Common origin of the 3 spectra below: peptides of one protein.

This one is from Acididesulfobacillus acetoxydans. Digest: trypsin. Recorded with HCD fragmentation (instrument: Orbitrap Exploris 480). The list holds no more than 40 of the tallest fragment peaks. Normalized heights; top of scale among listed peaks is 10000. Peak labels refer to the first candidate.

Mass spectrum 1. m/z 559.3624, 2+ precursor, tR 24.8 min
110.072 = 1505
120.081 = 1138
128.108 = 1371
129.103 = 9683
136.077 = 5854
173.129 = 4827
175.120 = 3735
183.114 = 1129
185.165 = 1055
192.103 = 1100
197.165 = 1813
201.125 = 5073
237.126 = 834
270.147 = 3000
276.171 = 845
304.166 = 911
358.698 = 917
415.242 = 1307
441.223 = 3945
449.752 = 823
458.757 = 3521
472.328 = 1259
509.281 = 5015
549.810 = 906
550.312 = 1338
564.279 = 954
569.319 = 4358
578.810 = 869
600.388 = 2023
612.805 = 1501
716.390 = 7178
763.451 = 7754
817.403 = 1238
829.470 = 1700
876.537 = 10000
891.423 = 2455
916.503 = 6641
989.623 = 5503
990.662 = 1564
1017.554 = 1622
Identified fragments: 876.537 y7; 763.451 y6; 136.077 imm. Y; 989.623 y8; 175.120 y1; 600.388 y5; 472.328 y4
Candidates:
* KLIYQALLR 0.99

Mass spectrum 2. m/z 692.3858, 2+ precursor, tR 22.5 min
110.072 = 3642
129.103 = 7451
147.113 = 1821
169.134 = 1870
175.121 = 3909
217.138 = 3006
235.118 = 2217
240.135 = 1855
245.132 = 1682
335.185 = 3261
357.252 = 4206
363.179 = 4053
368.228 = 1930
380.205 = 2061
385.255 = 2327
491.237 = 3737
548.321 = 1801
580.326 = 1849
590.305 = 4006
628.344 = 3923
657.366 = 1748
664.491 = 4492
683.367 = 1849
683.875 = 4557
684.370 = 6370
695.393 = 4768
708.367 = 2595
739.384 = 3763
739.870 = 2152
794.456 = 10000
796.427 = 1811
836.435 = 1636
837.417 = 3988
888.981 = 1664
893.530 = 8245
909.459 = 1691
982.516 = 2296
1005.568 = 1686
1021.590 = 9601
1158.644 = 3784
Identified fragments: 794.456 y6; 1021.590 y8; 893.530 y7; 695.393 y5; 683.875 precursor-NH3 2+; 363.179 b4; 590.305 b6; 628.344 y10 2+; 175.121 y1; 1158.644 y9; 491.237 b5; 110.072 imm. H; 335.185 a4; 385.255 y3; 235.118 internal PH; 368.228 y3-NH3; 683.367 precursor-H2O 2+; 548.321 y4; 836.435 b8
Candidates:
* AGPHQVVFYPLR 0.99

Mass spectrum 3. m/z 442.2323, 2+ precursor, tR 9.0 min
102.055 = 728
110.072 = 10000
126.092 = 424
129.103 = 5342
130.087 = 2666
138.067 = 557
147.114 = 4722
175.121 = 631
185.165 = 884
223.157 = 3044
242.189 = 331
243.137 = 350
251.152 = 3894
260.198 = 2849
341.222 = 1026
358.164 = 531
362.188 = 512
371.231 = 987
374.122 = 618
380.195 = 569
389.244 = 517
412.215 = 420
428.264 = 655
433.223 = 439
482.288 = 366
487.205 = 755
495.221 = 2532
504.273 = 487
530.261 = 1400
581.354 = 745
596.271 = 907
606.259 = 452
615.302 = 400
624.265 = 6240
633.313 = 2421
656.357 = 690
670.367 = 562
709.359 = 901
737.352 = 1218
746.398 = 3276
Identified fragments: 110.072 imm. H; 624.265 b5; 129.103 y1-H2O; 147.114 y1; 251.152 b2; 746.398 y6; 223.157 a2; 260.198 y2; 130.087 y1-NH3; 495.221 b4; 633.313 y5; 737.352 b6; 371.231 y3-H2O; 596.271 a5; 709.359 a6; 487.205 internal LEDE; 102.055 imm. E; 374.122 internal EDE; 380.195 b3; 358.164 internal LED; 389.244 y3; 362.188 b3-H2O; 504.273 y4; 606.259 b5-H2O; 433.223 precursor-H2O 2+; 615.302 y5-H2O; 243.137 internal LE; 242.189 y2-H2O
Candidates:
* HLEDELK 0.99

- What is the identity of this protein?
  Stage 0 sporulation protein A homolog (DEACI_2534, A0A8S0WPE4).

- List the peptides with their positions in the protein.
  AGPHQVVFYPLR (94-105), HLEDELK (132-138), KLIYQALLR (141-149).

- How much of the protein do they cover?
  28 of 192 residues; coverage 15%.